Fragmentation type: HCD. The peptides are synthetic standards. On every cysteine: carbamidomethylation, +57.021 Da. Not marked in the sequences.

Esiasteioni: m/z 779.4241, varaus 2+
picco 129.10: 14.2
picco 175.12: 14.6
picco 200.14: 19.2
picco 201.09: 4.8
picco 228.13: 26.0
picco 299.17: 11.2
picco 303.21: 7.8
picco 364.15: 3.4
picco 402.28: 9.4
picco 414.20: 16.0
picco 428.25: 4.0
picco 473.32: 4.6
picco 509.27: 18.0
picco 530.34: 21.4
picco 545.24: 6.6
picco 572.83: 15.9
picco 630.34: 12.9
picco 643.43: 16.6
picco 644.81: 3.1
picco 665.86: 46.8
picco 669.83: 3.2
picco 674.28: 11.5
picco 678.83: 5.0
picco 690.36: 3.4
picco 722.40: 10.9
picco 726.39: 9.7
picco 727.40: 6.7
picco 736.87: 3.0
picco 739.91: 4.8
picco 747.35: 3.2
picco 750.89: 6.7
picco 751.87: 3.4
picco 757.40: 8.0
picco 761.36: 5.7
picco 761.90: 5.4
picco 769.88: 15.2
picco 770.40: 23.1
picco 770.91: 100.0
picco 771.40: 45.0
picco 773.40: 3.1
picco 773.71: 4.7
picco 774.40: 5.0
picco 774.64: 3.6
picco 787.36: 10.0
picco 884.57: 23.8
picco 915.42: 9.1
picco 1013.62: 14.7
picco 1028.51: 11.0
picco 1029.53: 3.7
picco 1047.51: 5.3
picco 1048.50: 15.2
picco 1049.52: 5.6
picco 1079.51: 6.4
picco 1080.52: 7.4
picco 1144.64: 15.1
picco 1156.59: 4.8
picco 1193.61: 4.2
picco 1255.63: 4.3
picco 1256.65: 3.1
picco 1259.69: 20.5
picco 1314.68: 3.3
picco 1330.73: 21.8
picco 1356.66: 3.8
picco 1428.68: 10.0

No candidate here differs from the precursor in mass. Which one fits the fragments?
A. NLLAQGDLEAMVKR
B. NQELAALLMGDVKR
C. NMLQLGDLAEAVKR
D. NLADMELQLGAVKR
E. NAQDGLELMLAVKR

Pick D, NLADMELQLGAVKR. Ion matches (b and y): 9 for A, 6 for B, 7 for C, 25 for D and 7 for E.

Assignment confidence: almost certain, 99%
What each peak is:
175.12,y1
200.14,a2
228.13,b2
299.17,b3
303.21,y2
402.28,y3
414.20,b4
473.32,y4
530.34,y5
545.24,b5
572.83,y10++
630.34,y11++
643.43,y6
665.86,y12++
674.28,b6
722.40,y13++
770.91,precursor-NH3++
787.36,b7
884.57,y8
915.42,b8
1013.62,y9
1028.51,b9
1144.64,y10
1156.59,b11
1255.63,b12
1259.69,y11
1330.73,y12